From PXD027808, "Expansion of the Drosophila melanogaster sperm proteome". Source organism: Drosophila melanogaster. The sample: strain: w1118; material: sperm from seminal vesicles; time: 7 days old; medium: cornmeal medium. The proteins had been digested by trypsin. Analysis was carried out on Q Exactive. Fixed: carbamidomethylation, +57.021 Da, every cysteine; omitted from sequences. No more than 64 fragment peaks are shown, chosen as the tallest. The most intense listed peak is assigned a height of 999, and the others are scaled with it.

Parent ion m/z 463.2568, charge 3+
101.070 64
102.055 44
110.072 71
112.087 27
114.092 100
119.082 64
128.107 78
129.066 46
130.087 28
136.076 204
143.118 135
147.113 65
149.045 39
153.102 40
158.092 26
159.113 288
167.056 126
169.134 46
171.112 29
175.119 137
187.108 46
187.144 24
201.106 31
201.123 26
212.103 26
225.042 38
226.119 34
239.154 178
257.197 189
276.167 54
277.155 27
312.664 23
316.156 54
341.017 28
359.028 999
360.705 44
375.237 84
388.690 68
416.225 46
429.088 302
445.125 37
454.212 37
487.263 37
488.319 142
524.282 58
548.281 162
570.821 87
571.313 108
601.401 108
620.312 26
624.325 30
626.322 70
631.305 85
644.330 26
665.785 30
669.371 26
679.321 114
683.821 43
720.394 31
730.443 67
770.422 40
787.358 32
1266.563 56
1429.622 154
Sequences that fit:
1) TQQGDKEILVTR | near certain
Modifications: none; Formula: C58H102N18O21; Mass error: +1.4 ppm; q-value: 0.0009; Species: Drosophila melanogaster; Measured neutral mass: 1386.749 Da; Order not shown by the fragments: T1-K6
Peak labels: 548.281 (b10-NH3++), 488.319 (y4), 175.119 (y1), 571.313 (y10-NH3++), 601.401 (y5), 570.821 (y10-H2O++), 375.237 (y3), 730.443 (y6), 101.070 (immonium Q), 276.167 (y2), 102.055 (immonium E), 787.358 (b7), 112.087 (immonium R-NH3), 158.092 (y1-NH3), 212.103 (b2-H2O)